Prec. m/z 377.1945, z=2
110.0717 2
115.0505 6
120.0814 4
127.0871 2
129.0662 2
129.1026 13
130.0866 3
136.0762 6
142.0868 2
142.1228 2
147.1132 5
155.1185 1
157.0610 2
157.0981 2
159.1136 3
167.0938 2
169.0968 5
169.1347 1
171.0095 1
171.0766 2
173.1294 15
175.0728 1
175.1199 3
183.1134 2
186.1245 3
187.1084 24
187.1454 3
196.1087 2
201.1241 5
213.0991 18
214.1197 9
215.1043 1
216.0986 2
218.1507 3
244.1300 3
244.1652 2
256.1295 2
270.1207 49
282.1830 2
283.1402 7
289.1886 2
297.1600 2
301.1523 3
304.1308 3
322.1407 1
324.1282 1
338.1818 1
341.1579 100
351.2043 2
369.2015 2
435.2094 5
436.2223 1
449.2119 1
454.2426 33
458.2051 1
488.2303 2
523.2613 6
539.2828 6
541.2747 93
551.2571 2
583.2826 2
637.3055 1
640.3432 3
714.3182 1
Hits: {"DVYSAAK": "probable"}
Elemental formula: C33H52N8O12; Calculated mass: 752.3705 Da; Error: +5.3 ppm; Explained intensity: 14%; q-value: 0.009
Fragment annotation:
a2: 187.1084
y1-H2O: 129.1026
immonium Y: 136.0762
y5: 539.2828
y1: 147.1132
y2-NH3: 201.1241
y2: 218.1507
y1-NH3: 130.0866
y3: 289.1886
b2: 215.1043

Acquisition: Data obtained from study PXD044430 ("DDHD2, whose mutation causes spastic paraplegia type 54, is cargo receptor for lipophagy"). The sample under study is from Homo sapiens. The study sought to define the protein interaction partners of DDHD2, whose mutation causes spastic paraplegia type 54. FLAG-tagged DDHD2 was transiently expressed in 293T cells treated with oleic acid, immunoprecipitated with anti-FLAG beads, and the co-purified proteins were identified by mass spectrometry. Sample details: strain: 293T; material: cell lysate; genotype: FLAG-DDHD2 overexpression; treatment: oleic acid; extract: anti-FLAG immunoprecipitation. Digest: trypsin. Instrument used: Orbitrap Fusion Lumos. Fragmentation used: HCD.